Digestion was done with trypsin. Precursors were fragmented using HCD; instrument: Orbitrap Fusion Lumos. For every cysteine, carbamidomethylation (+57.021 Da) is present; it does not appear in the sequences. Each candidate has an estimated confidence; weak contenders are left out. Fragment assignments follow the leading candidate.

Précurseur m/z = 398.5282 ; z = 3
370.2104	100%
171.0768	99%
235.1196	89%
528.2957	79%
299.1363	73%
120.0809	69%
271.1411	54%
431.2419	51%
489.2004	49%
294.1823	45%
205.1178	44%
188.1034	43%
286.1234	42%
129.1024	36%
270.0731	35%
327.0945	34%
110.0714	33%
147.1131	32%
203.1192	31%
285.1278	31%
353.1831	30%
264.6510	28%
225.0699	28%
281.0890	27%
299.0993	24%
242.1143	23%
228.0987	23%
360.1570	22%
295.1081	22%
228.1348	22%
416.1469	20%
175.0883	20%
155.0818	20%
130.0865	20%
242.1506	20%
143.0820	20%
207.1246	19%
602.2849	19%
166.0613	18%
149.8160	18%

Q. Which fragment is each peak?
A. y(1) = 147.1131; y(2) = 294.1823; y(3) = 431.2419; y(4) = 528.2957; y(4)^2+ = 264.6510; y(1)-H2O = 129.1024; y(1)-NH3 = 130.0865; b(3)-CH4SO = 360.1570; b(4)-CH4SO = 489.2004; b(5)-CH4SO = 602.2849; H immonium = 110.0714; F immonium = 120.0809

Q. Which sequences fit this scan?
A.
1. M(+15.99)FEELPHFK	firm

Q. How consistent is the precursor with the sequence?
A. Compared with the calculated m/z (398.5268), the error amounts to +3.4 ppm.

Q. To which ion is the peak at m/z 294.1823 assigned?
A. At m/z 294.1823: y(2), corresponding to the last 2 residues (FK), charge 1+.